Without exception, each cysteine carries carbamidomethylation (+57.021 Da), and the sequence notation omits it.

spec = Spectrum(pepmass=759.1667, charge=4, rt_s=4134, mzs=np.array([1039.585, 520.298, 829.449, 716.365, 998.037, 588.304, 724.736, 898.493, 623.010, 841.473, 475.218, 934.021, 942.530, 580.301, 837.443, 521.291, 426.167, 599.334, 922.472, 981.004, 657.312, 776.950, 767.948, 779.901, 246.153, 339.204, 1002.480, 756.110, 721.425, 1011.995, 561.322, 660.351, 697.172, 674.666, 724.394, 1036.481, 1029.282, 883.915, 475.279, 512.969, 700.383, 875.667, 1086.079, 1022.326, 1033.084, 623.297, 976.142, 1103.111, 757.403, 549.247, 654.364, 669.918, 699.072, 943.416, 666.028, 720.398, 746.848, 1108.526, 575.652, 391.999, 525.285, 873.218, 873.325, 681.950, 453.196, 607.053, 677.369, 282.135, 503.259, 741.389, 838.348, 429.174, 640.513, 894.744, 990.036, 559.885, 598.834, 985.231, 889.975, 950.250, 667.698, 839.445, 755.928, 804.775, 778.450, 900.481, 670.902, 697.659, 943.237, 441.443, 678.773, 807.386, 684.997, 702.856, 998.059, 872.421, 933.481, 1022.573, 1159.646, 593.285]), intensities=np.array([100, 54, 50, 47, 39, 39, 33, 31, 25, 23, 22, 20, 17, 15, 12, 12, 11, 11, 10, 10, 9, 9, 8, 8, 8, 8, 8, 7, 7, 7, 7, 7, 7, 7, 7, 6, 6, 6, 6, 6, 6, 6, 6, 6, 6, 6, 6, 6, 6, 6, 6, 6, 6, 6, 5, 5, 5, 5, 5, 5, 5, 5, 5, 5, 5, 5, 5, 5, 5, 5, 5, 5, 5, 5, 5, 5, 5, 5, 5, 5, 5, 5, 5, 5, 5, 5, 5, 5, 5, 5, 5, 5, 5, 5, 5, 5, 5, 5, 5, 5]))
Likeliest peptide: TIEDLRNKIIAATIENAQPILQIDNAR (0.90)
PTMs: none
Calculated monoisotopic mass: 3032.6618 Da
Precursor mass error: -8.0 ppm
Intensity explained: 53%
Protein: Keratin, type I cytoskeletal 16 (KRT16, P08779)
Annotated peaks:
| m/z | ion |
|---|---|
| 246.153 | y2 |
| 475.218 | y4 |
| 588.304 | y5 |
| 716.365 | y6 |
| 829.449 | y7 |
| 942.530 | y8 |
| 1039.585 | y9 |
| 520.298 | y9 2+ |
| 741.389 | y13 2+ |
| 720.398 | b13 2+ |
| 776.950 | b14 2+ |
| 841.473 | b15 2+ |
| 561.322 | b15 3+ |
| 898.493 | b16 2+ |
| 599.334 | b16 3+ |
| 934.021 | b17 2+ |
| 623.010 | b17 3+ |
| 998.037 | b18 2+ |
| 1103.111 | b20 2+ |
| 1159.646 | b21 2+ |
| 1022.573 | y9-NH3 |
| 839.445 | y15-H2O 2+ |
| 767.948 | b14-H2O 2+ |
| 889.975 | b16-NH3 2+ |

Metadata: Taxonomy: Homo sapiens. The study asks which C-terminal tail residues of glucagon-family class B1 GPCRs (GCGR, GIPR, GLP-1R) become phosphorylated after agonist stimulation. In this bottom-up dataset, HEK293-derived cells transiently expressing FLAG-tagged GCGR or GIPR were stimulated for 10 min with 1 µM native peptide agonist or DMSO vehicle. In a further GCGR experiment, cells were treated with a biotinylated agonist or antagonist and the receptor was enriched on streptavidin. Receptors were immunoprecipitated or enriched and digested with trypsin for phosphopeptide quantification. The sample: strain: FreeStyle 293-F; material: cells; treatment: glucagon (1-29); dose: 1 µM; time: 10 min. Proteins were cut into peptides with trypsin.